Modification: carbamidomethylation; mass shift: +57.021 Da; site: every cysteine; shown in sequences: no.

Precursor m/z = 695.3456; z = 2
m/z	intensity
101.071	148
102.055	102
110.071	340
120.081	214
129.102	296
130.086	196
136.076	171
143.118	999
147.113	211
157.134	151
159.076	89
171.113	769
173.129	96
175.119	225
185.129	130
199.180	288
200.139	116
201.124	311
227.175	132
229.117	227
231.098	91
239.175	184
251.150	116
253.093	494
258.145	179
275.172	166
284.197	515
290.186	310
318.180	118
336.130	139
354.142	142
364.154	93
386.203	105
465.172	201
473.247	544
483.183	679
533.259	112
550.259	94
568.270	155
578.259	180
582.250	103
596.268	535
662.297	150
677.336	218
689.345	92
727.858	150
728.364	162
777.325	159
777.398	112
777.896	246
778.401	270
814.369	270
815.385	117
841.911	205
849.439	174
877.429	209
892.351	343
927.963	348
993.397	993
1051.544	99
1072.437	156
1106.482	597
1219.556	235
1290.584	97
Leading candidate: VAILTDDEEEQK
Confidence: 90%
Elemental formula: C58H96N14O25
Calculated mass: 1388.6671 Da
Intensity explained: 40%
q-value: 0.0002
Source protein: Major facilitator superfamily domain-containing protein 6 (Mfsd6, Q8CBH5)
Residues: 7-18
Observed mass: 1388.677 Da
Stretches of unproven order: V1-A2
Labelled peaks: {"a2": 143.118, "y8": 993.397, "b2": 171.113, "y9": 1106.482, "b3": 284.197, "y7": 892.351, "y1-H2O": 129.102, "y10": 1219.556, "y1": 147.113, "y1-NH3": 130.086, "y2-NH3": 258.145, "y2": 275.172, "y6": 777.325, "y5": 662.297, "imm. Q": 101.071, "y4": 533.259, "y3-H2O": 386.203, "imm. E": 102.055}

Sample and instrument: Sample species: Mus musculus. Digestion: trypsin. Instrument = Q Exactive Plus; fragmentation = HCD.